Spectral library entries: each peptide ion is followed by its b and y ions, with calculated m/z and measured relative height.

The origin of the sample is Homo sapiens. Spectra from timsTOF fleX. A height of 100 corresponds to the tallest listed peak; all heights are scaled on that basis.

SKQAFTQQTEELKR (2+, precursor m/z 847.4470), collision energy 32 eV
> 562.30/53 = b5
> 775.43/100 = y6
> 1031.55/60 = y8
> 1132.60/39 = y9
> 1279.66/25 = y10

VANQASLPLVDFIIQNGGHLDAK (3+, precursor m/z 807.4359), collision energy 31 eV
> 285.16/34 = b3
> 413.21/42 = b4
> 484.25/33 = b5
> 684.37/100 = b7
> 868.97/26 = y16^2+
> 925.51/60 = y17^2+
> 969.03/68 = y18^2+
> 1004.55/62 = y19^2+
> 1068.58/79 = y20^2+
> 1125.60/50 = y21^2+

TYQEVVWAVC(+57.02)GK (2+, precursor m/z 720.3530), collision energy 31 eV
> 364.16/100 = y3
> 393.18/37 = b3
> 463.23/92 = y4
> 522.22/55 = b4
> 534.27/56 = y5
> 621.29/48 = b5
> 720.35/23 = y6
> 720.36/65 = b6
> 819.42/35 = y7
> 906.44/40 = b7
> 918.49/34 = y8
> 1175.59/73 = y10